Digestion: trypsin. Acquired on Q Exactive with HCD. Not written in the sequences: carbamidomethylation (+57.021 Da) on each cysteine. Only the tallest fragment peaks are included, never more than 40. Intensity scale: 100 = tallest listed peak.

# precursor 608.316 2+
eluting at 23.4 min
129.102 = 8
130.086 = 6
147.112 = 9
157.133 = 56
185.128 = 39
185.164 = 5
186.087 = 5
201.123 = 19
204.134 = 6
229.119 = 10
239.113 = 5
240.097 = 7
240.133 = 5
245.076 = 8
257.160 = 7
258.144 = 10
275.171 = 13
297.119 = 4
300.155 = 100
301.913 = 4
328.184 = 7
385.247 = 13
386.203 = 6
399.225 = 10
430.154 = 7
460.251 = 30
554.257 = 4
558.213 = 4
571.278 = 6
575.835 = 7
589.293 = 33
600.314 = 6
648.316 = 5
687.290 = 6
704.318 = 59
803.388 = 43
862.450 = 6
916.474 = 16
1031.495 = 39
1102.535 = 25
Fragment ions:
147.112	y1 +K
275.171	y2 +Q
460.251	y4 +GQ
589.293	y5 +E
704.318	y6 +D
803.388	y7 +V
916.474	y8 +L
1031.495	y9 +D
1102.535	y10 +A
185.128	b2 +IA
300.155	b3 +D
129.102	y1-18
130.086	y1-17
257.160	y2-18
258.144	y2-17
386.203	y3-17
571.278	y5-18
687.290	y6-17
157.133	a2
186.087	GQ internal
201.123	DL-28 internal
229.119	DL internal
245.076	DE internal
328.184	DLV internal
399.225	ADLV internal
430.154	DEGQ internal
Call: IADLVDEGQQK, confident
Elemental formula: C51H86N14O20
Intensity explained: 88%
Observed mass: 1214.617 Da
Order not shown by the fragments: G8-Q9